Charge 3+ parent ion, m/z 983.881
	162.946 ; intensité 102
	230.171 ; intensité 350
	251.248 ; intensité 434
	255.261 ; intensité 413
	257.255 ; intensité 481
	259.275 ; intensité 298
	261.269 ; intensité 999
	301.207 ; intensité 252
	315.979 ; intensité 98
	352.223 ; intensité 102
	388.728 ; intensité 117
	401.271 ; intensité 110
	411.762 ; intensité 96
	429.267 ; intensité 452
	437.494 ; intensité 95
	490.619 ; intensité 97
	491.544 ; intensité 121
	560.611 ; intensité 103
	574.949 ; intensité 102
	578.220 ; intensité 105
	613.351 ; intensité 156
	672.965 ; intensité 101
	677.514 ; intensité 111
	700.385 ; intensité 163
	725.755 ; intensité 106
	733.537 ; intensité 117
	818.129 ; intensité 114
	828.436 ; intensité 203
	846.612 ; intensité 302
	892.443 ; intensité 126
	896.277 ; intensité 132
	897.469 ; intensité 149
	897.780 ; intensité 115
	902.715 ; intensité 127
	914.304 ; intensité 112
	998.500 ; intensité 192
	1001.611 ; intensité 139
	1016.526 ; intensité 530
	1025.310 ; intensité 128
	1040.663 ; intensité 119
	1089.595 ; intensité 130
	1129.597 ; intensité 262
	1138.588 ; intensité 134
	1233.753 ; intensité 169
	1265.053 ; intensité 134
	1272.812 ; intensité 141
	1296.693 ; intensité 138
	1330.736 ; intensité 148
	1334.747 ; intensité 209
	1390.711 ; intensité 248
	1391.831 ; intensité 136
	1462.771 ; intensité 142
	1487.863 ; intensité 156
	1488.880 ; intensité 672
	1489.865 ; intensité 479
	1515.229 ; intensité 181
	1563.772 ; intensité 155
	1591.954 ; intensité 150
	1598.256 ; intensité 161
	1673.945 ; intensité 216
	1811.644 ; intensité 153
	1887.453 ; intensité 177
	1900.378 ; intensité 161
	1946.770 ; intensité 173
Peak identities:
733.537: y2
846.612: y3
1233.753: y7
1391.831: y9
1488.880: y10
1673.945: y13
301.207: b1
429.267: b2
613.351: b4
700.385: b5
828.436: b6
1016.526: b8
1129.597: b9
1390.711: b12
897.469: b7-H2O
998.500: b8-H2O
401.271: a2
230.171: cleaved tag
Best hit: (tmt)-AQPSSQSTIFGGAPSANASDLK(tmt)K(tmt)
Confidence in the match: high, 99%
Monoisotopic mass: 2948.6176 Da
Cleavages seen: 14 of 22
Organism: Mytilus galloprovincialis
Neutral mass: 2948.621 Da

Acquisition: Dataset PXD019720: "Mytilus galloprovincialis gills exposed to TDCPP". The biological material was derived from Mytilus galloprovincialis. Sample conditions: run type: fraction series; material: gills; mixed conditions: control, solvent control (acetone) and TDCPP 10 µg/L at 7 and 28 days; extract: high pH reversed-phase peptide fraction; fraction: fraction 7. The digesting enzyme was trypsin. Run on LTQ Orbitrap Elite.